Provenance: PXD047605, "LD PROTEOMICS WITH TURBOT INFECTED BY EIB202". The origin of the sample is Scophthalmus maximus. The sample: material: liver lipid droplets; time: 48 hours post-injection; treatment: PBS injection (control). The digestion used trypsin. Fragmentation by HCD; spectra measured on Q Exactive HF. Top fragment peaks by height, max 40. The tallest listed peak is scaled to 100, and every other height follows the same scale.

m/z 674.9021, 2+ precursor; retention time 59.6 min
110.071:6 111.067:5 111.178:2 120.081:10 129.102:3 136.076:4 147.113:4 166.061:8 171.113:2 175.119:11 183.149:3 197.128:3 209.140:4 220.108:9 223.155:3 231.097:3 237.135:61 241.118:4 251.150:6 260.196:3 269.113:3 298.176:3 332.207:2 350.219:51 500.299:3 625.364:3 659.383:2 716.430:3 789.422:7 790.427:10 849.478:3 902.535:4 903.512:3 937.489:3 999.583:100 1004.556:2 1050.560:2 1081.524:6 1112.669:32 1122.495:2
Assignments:
* 175.119 = y1
* 716.430 = y6
* 902.535 = y8
* 999.583 = y9
* 500.299 = y9 2+
* 1112.669 = y10
* 625.364 = y11 2+
* 237.135 = b2
* 350.219 = b3
* 332.207 = b3-H2O
* 209.140 = a2
* 223.155 = internal-HL-CO
* 251.150 = internal-HL
* 298.176 = internal-LPS
* 110.071 = Imm-H
Best candidate: VHLPSVISILDR (0.99)
Elemental formula: C61H105N17O17
Calculated mass: 1347.7874 Da
Explained intensity: 73%
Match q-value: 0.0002
Measured neutral mass: 1347.790 Da